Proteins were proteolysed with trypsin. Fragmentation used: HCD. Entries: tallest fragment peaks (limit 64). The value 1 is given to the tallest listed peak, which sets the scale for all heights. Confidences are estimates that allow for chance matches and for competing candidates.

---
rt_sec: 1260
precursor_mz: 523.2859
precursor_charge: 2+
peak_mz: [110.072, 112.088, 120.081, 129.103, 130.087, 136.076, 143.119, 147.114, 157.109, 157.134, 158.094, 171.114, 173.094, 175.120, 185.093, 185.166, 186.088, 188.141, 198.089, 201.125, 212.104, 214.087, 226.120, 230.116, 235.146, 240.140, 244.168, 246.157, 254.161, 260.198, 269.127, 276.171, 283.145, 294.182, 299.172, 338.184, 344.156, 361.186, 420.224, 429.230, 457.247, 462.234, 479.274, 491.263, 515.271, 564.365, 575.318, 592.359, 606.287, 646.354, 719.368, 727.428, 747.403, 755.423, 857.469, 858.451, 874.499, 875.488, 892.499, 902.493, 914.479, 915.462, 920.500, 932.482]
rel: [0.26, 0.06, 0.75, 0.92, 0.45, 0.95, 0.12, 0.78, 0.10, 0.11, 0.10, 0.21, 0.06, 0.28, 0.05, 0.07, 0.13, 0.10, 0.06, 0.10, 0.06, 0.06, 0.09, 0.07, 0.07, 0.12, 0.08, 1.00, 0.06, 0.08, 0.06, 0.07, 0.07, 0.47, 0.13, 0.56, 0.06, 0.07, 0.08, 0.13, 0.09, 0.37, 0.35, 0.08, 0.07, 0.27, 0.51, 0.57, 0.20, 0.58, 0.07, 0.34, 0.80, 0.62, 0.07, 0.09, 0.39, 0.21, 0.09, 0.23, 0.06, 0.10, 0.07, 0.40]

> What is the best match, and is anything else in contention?
- LGQTALTDAR	high

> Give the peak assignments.
  246.157 y2
  747.403 y7
  646.354 y6
  575.318 y5
  932.482 y9
  462.234 y4
  175.120 y1
  171.114 b2
  299.172 b3
  429.230 y8-H2O++
  143.119 a2
  915.462 y9-NH3
  157.109 y1-H2O
  158.094 y1-NH3
  361.186 y3
  914.479 y9-H2O
  112.088 imm. R-NH3
  344.156 y3-NH3